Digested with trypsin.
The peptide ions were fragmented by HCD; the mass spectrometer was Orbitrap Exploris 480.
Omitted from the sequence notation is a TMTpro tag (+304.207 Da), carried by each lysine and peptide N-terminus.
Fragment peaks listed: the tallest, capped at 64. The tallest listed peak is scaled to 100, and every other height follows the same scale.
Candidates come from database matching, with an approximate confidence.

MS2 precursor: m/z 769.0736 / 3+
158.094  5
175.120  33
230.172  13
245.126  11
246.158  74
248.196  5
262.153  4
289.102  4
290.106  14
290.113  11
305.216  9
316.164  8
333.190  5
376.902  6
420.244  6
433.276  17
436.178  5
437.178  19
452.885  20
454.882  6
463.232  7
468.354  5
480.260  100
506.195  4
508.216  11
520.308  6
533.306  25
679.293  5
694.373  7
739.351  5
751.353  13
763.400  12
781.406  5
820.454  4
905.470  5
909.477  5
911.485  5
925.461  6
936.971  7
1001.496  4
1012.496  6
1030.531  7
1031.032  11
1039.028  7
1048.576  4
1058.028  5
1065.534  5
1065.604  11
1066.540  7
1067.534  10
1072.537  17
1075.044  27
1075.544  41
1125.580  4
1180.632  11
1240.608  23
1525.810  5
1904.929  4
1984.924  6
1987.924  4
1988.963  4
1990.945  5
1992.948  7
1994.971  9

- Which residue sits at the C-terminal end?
  The residue is arginine (R).

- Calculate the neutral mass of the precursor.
  That works out to 2304.199 Da: (m/z − 1.00728) × 3.

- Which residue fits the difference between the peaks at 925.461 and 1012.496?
  Gap of 87.035 observed, consistent with residue mass 87.032 for serine (S).

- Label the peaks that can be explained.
  y1 175.12
y2 246.16
y7 1065.60
y7++ 533.31
y8 1180.63
y16++ 936.97
b1 433.28
b2 520.31
b4 694.37
b5 781.41
b7 925.46
b8 1012.50
b9 1125.58
b10 1240.61
b15++ 1030.53
y1-NH3 158.09
y7-NH3 1048.58
p-NH3+++ 763.40
cleaved tag 305.22
b15++ 13C 1031.03

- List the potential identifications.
  QSSSSGSSIDQGSKDAR (secure, 99%)

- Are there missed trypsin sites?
  Missed cleavage count: 1; located after K14.